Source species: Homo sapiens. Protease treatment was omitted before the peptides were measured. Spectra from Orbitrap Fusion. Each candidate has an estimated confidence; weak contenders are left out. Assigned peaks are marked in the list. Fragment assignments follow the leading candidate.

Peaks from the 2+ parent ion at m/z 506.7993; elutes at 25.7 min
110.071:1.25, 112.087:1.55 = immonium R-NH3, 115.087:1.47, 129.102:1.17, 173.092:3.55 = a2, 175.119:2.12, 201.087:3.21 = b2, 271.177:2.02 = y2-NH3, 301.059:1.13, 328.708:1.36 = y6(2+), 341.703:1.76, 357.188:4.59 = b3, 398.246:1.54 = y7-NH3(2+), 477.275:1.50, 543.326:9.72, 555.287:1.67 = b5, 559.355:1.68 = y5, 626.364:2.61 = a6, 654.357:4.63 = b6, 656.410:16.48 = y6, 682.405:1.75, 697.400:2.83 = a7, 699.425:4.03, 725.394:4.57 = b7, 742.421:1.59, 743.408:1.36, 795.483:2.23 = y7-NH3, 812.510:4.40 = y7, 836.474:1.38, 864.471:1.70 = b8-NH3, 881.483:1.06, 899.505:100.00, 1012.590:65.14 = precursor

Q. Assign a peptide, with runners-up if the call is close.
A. AERPTVARI, probability 99%

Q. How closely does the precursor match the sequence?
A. The m/z should be 506.7985 in theory, so the error is +1.5 ppm.

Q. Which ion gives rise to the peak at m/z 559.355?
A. The annotation at m/z 559.355 is y5, which stands for the last 5 residues (TVARI), charge 1+.